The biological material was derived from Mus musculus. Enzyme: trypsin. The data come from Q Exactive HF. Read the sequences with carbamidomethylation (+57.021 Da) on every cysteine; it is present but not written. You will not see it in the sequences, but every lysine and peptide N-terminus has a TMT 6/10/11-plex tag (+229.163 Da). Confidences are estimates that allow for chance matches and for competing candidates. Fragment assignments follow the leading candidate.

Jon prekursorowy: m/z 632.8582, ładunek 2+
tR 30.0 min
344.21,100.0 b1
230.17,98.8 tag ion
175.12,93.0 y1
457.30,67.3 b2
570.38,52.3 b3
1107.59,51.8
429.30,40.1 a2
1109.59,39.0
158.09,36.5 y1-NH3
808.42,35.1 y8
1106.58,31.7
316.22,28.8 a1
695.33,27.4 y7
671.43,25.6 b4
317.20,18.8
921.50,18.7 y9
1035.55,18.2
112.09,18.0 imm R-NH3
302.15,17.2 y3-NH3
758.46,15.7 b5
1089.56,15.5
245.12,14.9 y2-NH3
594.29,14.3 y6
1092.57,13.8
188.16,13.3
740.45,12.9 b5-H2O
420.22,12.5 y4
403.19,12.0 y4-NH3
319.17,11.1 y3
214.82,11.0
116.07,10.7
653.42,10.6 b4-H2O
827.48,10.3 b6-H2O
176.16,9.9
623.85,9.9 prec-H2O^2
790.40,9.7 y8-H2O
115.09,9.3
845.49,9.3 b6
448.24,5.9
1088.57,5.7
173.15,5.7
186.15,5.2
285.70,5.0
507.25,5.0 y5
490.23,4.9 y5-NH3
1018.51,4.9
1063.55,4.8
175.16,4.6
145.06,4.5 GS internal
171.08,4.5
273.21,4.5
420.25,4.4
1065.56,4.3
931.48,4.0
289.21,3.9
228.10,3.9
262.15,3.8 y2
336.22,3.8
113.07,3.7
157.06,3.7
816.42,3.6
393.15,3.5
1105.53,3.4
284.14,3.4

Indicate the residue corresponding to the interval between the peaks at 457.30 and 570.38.
The interval measures 113.08 and matches leucine or isoleucine (L/I), residue mass 113.08.

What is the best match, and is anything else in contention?
NILTSSTGSR (confidence 99%)

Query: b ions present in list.
b1, b2, b3, b4, b5 and b6.

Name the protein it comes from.
Collagen alpha-3(VI) chain (Col6a3, E9PWQ3), residues 1115 to 1124.